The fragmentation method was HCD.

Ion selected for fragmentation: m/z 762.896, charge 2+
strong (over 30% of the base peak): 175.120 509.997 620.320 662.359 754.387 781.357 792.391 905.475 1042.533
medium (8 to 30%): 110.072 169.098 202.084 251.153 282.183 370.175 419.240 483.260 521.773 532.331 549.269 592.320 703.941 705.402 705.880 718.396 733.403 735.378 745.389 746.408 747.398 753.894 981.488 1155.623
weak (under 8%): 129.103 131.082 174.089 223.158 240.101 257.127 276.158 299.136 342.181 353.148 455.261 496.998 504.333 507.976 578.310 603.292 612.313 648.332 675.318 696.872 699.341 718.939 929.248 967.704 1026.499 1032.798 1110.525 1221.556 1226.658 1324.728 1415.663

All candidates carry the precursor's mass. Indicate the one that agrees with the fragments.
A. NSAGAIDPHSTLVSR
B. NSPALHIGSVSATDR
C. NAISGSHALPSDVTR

B
How many b and y ions match? 4 for A, 18 for B and 2 for C.

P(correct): 0.99
Peak identities:
- y1, 175.120
- y5, 549.269
- y6, 648.332
- y8, 792.391
- y9, 905.475
- y10, 1042.533
- y10 2+, 521.773
- y11, 1155.623
- y11 2+, 578.310
- y12, 1226.658
- y13 2+, 662.359
- y14 2+, 705.880
- b2, 202.084
- b3, 299.136
- b4, 370.175
- b5, 483.260
- b6, 620.320
- b7, 733.403
- y14-H2O 2+, 696.872
- b4-NH3, 353.148
- b6-NH3, 603.292
- a2, 174.089
- a4, 342.181
- a5, 455.261
- precursor-H2O 2+, 753.894
- precursor-NH3 2+, 754.387
- internal-PA, 169.098
- internal-LH-CO, 223.158
- internal-LH, 251.153
- internal-PAL, 282.183
- internal-PALH, 419.240
- internal-PALHI, 532.331
- imm(H), 110.072